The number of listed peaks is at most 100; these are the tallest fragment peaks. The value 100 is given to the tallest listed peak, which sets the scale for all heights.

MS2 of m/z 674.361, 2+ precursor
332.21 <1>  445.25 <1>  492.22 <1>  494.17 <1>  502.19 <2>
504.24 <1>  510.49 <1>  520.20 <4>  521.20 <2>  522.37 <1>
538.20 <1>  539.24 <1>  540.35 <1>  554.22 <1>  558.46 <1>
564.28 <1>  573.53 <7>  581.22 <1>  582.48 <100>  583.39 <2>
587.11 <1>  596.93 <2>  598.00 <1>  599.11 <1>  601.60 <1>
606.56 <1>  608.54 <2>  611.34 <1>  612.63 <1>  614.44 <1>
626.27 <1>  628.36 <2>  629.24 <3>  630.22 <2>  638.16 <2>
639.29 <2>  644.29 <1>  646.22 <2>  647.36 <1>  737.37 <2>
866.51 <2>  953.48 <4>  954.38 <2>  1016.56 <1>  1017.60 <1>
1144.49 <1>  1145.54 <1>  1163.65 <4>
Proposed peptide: ALPLSEEYLQGK
Probability: 0.99
Other candidates: -
PTMs: none; Formula: C61H98N14O20; Theoretical neutral mass: 1346.7082 Da; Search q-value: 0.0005; Taxon: Trypanosoma cruzi; Observed mass: 1346.707 Da; Order not fixed by the main ion series: A1-L2, P3-L4, S5-K12
Peak annotations:
573.53: y10-H2O++
582.48: y10++
953.48: y8
954.38: y8 M+1
1163.65: y10

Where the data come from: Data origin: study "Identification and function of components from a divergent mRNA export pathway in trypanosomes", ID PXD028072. Sampled organism(s): Trypanosoma cruzi Dm28c. The study looks for protein interactors of the mRNA export factors TcSub2 and TceIF4AIII in Trypanosoma cruzi, to find new parts of the trypanosome mRNA maturation and export machinery. Each bait purification is paired with a wild-type control purification. Conditions of this sample: strain: Dm28c; genotype: wild type. Protein digestion was performed with trypsin. Instrument = LTQ Orbitrap XL ETD. MS2 resolution: low (0.5 m/z tolerance).